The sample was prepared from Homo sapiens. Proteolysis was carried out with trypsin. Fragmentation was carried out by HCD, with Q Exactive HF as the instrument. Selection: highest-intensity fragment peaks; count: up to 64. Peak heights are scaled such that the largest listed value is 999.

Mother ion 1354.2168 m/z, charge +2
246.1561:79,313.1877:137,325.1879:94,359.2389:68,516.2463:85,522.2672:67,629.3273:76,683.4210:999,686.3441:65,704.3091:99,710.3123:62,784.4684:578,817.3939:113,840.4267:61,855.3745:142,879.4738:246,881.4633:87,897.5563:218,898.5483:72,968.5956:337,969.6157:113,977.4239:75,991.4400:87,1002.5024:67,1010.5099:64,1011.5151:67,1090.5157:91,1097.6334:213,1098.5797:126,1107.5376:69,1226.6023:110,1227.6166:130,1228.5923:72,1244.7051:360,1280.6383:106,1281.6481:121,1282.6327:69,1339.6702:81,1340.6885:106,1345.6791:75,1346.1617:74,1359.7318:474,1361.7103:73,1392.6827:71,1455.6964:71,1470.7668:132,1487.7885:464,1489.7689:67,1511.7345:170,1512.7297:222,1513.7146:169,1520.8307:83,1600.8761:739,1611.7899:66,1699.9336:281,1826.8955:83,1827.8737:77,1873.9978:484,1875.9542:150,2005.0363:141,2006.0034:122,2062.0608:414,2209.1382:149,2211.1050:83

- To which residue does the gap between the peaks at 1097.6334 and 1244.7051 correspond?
  Subtraction gives 147.0717, which matches the residue mass of phenylalanine (F) (147.0684).

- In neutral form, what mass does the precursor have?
  A neutral mass of 2706.419 Da follows from (m/z − 1.00728) × 2.

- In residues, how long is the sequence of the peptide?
  It contains 24 residues.

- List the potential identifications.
  ILGNTFGMC(pam)VLQDFEALTPNLLAR
Reliability: 0.90
Close rivals: -

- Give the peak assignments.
  246.1561 y2
325.1879 internal-PNL
359.2389 y3
629.3273 b6-17
683.4210 y6
686.3441 b7-17
784.4684 y7
817.3939 b8-17
897.5563 y8
968.5956 y9
991.4400 b9-17
1090.5157 b10-17
1097.6334 y10
1107.5376 b10
1244.7051 y11
1345.6791 parent-17^2+
1359.7318 y12
1470.7668 y13-17
1487.7885 y13
1600.8761 y14
1699.9336 y15
1873.9978 y16
2005.0363 y17
2062.0608 y18
2209.1382 y19

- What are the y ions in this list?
  y2, y3, y6, y7, y8, y9, y10, y11, y12, y13, y14, y15, y16, y17, y18 and y19.

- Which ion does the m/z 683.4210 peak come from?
  m/z 683.4210 is identified as y6, representing the last 6 residues (PNLLAR), charge 1+.